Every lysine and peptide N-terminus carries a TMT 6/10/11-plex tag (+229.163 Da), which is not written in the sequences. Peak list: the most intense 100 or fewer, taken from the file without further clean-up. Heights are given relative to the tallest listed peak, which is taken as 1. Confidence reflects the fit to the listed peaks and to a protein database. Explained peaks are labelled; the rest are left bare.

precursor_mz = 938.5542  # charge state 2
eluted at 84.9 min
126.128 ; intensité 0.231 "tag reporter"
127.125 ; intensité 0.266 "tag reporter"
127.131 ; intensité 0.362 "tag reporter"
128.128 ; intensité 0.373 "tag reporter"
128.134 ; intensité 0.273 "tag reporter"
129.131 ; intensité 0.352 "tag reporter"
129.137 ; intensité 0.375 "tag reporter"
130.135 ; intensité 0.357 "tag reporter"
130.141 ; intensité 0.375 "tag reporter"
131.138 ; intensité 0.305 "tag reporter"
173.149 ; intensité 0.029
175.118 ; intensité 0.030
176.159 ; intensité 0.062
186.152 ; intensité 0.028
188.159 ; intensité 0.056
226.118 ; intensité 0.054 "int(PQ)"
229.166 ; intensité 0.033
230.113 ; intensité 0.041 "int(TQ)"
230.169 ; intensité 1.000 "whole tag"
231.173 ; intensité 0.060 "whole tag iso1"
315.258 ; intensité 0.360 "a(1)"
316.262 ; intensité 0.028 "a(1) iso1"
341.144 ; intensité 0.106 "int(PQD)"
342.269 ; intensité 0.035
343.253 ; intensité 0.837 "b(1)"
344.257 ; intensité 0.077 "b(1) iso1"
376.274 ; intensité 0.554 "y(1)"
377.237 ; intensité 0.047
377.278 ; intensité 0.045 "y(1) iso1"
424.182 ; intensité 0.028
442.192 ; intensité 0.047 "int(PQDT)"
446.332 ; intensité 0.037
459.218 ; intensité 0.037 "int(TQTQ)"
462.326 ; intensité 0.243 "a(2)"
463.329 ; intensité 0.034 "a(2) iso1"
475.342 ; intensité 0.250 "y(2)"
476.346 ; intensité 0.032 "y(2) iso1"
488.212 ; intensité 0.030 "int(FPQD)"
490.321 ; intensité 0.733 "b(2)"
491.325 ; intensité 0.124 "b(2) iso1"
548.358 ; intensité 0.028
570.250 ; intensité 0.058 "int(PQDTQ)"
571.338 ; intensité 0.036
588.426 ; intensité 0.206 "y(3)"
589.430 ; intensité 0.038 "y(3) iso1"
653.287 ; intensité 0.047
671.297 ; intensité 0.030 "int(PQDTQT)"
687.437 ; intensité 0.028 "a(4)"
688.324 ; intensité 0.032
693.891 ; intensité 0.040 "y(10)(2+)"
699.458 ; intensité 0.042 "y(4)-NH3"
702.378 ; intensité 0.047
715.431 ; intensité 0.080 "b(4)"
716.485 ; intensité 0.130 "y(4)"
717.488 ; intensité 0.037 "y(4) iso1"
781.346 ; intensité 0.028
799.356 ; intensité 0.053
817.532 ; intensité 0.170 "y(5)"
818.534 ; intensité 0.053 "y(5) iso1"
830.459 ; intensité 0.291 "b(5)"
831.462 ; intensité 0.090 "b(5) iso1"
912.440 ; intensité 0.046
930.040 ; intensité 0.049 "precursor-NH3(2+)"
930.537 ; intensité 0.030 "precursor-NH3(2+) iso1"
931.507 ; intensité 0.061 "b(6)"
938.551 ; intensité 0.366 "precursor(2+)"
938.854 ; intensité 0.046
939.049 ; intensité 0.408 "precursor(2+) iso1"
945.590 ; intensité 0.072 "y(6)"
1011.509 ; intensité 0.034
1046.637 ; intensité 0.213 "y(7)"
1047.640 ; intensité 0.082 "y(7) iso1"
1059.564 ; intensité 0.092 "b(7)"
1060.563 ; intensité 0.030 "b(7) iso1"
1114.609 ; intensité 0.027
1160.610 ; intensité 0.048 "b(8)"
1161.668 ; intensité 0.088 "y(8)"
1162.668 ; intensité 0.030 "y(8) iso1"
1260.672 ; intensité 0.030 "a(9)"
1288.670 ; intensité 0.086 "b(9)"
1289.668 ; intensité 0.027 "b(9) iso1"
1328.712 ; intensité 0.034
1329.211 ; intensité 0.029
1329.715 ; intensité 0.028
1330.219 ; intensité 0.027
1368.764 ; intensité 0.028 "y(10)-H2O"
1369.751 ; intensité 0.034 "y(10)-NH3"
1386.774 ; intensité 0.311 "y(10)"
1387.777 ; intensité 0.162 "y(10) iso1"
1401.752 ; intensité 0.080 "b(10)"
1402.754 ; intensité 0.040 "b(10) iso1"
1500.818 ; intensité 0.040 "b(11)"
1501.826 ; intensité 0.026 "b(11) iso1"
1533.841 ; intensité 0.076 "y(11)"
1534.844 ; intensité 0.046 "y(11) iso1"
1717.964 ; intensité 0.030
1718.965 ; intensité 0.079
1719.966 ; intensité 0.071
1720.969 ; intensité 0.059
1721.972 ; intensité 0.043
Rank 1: LFPQDTQTQLVK (90%)
Monoisotopic mass: 1875.0871 Da
Precursor mass error: +3.6 ppm
Cleavages seen: 10 of 11
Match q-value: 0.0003
Source protein: E3 UFM1-protein ligase 1 homolog (Ufl1, Q9VI55)
Neutral mass: 1875.094 Da
Residues the ladder does not order: P3-Q4

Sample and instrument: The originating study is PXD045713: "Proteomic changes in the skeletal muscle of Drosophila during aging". Species of origin: Drosophila melanogaster. Protein digestion was performed with trypsin. Fragment spectra were generated by HCD and measured on Orbitrap Fusion.